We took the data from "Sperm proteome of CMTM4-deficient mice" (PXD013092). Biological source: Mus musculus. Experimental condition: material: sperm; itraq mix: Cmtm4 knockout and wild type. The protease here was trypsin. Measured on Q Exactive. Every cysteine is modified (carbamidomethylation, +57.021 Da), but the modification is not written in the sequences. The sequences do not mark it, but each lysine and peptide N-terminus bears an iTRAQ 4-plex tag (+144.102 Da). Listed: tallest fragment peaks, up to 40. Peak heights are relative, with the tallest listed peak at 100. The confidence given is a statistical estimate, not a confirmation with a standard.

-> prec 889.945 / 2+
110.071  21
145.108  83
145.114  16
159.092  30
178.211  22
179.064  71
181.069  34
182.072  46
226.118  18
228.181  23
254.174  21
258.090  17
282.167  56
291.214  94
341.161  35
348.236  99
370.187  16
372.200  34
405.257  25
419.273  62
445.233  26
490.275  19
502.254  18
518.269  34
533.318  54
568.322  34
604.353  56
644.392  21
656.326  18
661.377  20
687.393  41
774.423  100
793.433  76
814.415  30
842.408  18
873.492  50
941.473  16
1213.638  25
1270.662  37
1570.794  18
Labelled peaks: y1 = 291.214 | y2 = 348.236 | y3 = 419.273 | y4 = 533.318 | y5 = 604.353 | b1 = 282.167 | b2 = 445.233 | b3 = 502.254 | b5 = 656.326 | b6 = 842.408 | b7 = 941.473 | y6-CH4SO = 687.393 | y7-CH4SO = 774.423 | y8-CH4SO = 873.492 | y11-CH4SO = 1213.638 | y12-CH4SO = 1270.662 | a1 = 254.174 | a6 = 814.415 | int PGW = 341.161 | imm(H) = 110.071 | imm(W) = 159.092 | tag ion = 145.108
Best candidate: HYGPGWVSM[Oxidation]ANAGK
Estimated confidence: near certain
Modified residues: oxidation on M9; Elemental formula: C74[13C]6H119N21[15N]2O21S; Calculated monoisotopic mass: 1777.8814 Da; Bonds covered: 11 of 13; Protein's organism: Mus musculus; Order taken from the database: P4-G5, S8-M9